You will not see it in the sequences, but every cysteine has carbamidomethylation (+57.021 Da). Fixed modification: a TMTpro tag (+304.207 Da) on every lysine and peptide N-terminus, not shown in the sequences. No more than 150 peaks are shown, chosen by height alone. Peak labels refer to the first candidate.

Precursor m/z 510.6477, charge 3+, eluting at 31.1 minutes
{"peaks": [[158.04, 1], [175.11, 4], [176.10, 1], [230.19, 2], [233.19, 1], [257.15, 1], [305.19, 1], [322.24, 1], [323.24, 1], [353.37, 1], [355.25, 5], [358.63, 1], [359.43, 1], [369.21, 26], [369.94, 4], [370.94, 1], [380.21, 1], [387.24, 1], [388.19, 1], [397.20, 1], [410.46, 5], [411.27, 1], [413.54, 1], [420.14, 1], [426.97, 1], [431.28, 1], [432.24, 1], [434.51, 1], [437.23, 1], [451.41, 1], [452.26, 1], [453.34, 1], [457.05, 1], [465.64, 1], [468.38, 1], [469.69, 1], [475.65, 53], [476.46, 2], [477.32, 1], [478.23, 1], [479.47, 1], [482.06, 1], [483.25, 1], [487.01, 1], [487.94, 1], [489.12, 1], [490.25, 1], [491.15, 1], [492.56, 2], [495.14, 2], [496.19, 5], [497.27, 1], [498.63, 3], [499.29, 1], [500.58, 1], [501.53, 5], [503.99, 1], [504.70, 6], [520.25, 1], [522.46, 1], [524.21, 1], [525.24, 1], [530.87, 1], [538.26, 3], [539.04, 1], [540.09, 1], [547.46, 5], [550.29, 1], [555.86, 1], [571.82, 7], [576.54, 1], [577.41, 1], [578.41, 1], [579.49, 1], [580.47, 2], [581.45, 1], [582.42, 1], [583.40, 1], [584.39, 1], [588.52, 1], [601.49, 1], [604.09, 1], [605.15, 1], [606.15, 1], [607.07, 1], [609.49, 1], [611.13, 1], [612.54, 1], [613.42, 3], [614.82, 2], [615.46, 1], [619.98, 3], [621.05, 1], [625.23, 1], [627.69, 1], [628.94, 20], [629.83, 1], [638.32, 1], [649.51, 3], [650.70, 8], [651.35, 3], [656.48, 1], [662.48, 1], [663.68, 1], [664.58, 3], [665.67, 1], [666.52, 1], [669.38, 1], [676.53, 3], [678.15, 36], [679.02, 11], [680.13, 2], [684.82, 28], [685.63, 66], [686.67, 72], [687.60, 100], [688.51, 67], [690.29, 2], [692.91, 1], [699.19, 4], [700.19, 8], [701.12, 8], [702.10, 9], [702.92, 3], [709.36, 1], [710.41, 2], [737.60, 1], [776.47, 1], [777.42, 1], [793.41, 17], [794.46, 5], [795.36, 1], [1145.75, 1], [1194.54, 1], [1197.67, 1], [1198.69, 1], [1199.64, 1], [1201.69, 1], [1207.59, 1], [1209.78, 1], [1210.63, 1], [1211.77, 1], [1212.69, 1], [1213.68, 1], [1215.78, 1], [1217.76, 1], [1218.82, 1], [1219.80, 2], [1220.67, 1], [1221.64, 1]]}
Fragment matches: y(6) or b(7) 2+ (678.15), y(3)-H2O or b(1) 2+ (369.21), b(6) 2+ (628.94), y(7) (793.41), precursor-H2O 3+ (504.70), y(7) 13C (794.46), y(1) (175.11), b(6)-H2O 2+ (619.98)
Peptide: KDGSFIVR
Confidence: 45%
Not ruled out: KDGSFLVR (45%)

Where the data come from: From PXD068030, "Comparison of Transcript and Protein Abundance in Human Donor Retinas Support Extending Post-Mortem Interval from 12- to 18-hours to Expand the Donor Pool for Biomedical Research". Sample organism: Homo sapiens. Experimental condition: material: retina (macular punch inferior to fovea); mixed in multiplex: post-mortem interval 12 h and 18 h, 7 donors; fraction: high pH fraction 26% acetonitrile. The enzyme used for digestion was trypsin. Run on Orbitrap Eclipse, fragmented with CID. Fragment tolerance: 0.5 m/z.